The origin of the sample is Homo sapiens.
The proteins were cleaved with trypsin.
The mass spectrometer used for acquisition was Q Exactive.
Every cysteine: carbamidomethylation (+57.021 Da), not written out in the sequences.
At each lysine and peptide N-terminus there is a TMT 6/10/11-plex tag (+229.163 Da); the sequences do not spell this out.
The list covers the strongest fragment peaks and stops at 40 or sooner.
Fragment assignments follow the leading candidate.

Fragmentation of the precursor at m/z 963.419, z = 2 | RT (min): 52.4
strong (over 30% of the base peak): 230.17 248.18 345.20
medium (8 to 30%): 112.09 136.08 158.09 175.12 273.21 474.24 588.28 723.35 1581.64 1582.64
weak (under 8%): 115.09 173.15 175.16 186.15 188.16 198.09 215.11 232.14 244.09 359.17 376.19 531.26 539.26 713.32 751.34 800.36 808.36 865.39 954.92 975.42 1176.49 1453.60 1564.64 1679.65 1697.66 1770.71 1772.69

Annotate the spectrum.
175.12 (y(1) +R), 232.14 (y(2) +G), 376.19 (y(4) +GS), 539.26 (y(5) +Y), 713.32 (y(7) +SS), 800.36 (y(8) +S), 1581.64 (y(17)), 345.20 (b(1) +N[Deamidated]), 474.24 (b(2) +Q[Deamidated]), 531.26 (b(3) +G), 588.28 (b(4) +G), 751.34 (b(5) +Y), 808.36 (b(6) +G), 865.39 (b(7) +G), 158.09 (y(1)-17), 215.11 (y(2)-17), 359.17 (y(4)-17), 723.35 (a(5)), 244.09 (int Q[Deamidated]GG), 112.09 (immonium R-17), 136.08 (immonium Y), 230.17 (intact tag)

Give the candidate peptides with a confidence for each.
N[Deamidated]Q[Deamidated]GGYGGSSSSSSYGSGR
Certainty: 99%

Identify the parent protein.
Heterogeneous nuclear ribonucleoprotein A1 (HNRNPA1, P09651), residues 353 to 370 (other genes whose proteins hold it: 1).

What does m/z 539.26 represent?
The peak at m/z 539.26 is the ion y(5), which here means the last 5 residues (YGSGR), charge 1+.

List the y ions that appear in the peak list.
y1, y2, y4, y5, y7, y8 and y17.

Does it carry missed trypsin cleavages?
Count: 0.